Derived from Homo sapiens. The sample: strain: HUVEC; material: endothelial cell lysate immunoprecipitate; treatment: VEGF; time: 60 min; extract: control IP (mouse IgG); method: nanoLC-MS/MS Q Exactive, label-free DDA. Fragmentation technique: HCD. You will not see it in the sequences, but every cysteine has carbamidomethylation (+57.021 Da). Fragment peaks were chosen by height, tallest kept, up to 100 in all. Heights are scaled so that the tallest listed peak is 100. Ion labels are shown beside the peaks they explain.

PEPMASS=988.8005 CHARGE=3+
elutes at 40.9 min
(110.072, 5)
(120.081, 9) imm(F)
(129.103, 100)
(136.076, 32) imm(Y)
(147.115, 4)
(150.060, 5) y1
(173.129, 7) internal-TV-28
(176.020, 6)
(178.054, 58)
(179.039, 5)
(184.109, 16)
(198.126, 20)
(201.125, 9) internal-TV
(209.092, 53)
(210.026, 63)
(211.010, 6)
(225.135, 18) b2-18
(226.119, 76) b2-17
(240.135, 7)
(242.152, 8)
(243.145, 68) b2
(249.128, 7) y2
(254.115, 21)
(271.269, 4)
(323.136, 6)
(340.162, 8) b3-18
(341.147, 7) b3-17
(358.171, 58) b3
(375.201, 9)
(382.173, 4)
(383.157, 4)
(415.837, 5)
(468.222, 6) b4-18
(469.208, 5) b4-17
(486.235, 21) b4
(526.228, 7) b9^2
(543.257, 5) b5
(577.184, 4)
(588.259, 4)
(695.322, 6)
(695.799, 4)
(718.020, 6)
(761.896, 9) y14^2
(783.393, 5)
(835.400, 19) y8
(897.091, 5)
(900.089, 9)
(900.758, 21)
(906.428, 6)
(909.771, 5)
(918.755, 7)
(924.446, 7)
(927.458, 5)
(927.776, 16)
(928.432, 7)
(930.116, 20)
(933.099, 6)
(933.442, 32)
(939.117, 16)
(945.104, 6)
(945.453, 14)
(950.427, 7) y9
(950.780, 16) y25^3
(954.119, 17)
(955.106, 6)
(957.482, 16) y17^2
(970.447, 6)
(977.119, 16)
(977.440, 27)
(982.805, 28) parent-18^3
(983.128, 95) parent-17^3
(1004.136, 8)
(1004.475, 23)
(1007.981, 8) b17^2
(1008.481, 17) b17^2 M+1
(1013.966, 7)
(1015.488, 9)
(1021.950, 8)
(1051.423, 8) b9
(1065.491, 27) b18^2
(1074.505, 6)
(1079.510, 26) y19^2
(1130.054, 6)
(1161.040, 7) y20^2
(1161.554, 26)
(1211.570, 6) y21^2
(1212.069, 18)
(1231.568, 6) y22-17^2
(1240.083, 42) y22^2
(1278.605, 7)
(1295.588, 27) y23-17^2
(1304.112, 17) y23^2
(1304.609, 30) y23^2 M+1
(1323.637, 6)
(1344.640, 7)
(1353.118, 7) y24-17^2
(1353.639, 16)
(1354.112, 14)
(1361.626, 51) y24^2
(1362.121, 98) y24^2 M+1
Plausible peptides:
- NKDQGTYEDYVEGLRVFDKEGNGTVM	90%
Molecular formula: C127H194N34O46S; Precursor error: +6.4 ppm; Matched intensity: 52%; Bond coverage: 13 of 25; Precursor neutral mass: 2963.380 Da